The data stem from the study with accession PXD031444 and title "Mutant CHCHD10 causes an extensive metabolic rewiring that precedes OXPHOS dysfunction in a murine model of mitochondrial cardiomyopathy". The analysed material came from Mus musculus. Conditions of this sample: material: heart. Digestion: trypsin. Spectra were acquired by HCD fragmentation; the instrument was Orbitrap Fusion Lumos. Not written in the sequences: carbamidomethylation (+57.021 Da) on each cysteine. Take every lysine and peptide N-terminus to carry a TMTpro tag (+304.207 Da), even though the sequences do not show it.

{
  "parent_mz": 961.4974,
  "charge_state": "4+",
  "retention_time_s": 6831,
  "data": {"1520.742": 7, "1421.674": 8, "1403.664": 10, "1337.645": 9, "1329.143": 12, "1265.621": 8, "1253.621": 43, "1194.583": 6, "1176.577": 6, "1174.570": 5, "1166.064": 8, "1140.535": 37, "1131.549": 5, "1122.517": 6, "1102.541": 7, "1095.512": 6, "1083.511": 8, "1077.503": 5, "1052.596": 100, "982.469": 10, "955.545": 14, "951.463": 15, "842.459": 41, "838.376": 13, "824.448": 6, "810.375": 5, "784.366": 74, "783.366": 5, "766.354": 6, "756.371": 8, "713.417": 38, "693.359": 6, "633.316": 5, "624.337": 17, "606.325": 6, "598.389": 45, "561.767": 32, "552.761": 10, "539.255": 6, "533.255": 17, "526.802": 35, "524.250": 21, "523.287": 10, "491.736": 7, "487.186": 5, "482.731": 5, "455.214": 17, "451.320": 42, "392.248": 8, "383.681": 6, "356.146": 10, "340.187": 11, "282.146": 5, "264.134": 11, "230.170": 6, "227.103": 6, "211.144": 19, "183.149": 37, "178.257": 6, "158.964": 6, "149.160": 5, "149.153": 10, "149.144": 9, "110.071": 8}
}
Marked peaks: 1052.596: y6, 784.366: b4, 598.389: y2, 1253.621: b9, 451.320: y1, 842.459: y4, 713.417: y3, 183.149: internal IP-CO, 1140.535: b8, 526.802: y6^2+, 211.144: internal IP, 455.214: internal PLED, 624.337: b3, 955.545: y5, 340.187: internal IPE, 523.287: b2, 356.146: internal PEE, 982.469: b6, 1337.645: b23-H2O^2+, 1083.511: b7, 756.371: a4, 392.248: b1, 110.071: immonium H, 1102.541: b17^2+, 227.103: internal PE, 766.354: b4-H2O, 1122.517: b8-H2O, 606.325: b3-H2O, 824.448: y4-H2O, 487.186: internal PEEM, 1174.570: b19^2+
Sequence: SMTCPTTGIPEEMLTHIGSVASSVPLEDFK [confident]
Modifications: only the fixed ones
Elemental formula: C155[13C]14H274N36[15N]4O54S3
Precursor error: +4.4 ppm
Matched intensity: 70%
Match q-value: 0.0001
From protein: 2-oxoglutarate dehydrogenase-like, mitochondrial (Ogdhl, E9Q7L0)
Residues: 607-636
Taxon: Mus musculus
Measured neutral mass: 3841.960 Da